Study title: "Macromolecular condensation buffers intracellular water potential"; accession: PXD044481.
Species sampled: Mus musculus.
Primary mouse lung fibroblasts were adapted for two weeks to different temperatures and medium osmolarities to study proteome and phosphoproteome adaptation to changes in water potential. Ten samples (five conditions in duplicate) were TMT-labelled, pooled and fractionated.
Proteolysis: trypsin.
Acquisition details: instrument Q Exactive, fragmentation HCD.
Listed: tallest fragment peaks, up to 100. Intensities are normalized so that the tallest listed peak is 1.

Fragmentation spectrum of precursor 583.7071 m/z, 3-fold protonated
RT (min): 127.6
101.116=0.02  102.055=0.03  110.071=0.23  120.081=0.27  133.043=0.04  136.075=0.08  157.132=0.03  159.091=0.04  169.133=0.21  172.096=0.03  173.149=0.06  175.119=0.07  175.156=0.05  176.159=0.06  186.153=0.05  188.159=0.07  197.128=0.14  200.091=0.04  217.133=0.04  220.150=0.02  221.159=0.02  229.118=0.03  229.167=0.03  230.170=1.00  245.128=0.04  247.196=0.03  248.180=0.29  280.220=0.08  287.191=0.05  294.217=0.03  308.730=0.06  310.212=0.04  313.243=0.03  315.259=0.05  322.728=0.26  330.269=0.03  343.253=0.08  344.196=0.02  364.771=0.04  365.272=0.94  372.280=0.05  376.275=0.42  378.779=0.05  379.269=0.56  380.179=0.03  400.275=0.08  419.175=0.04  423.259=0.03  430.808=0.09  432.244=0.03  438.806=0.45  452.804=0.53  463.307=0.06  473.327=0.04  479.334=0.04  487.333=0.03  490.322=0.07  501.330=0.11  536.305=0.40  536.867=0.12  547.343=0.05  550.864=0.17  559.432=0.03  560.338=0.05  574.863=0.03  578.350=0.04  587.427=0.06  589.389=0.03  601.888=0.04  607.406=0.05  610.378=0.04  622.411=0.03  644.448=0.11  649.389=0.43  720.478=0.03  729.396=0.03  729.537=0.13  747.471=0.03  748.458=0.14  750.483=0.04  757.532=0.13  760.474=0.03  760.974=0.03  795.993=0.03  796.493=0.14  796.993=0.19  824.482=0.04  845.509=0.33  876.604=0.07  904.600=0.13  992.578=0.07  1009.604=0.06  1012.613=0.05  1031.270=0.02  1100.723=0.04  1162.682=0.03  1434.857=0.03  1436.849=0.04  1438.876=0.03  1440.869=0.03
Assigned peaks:
imm(F): 120.081
whole tag: 230.170
b1(2+): 294.217
y1: 376.275
b3(2+): 379.269
y5(2+): 423.259
b4(2+): 452.804
y2: 490.322
a1: 559.432
b1: 587.427
a3: 729.537
b3: 757.532
y5: 845.509
a4: 876.604
b4: 904.600
y6: 992.578
y8: 1162.682
Rank 1: [TMT6plex]-K[TMT6plex]AVFQLNNK[TMT6plex], probability 65%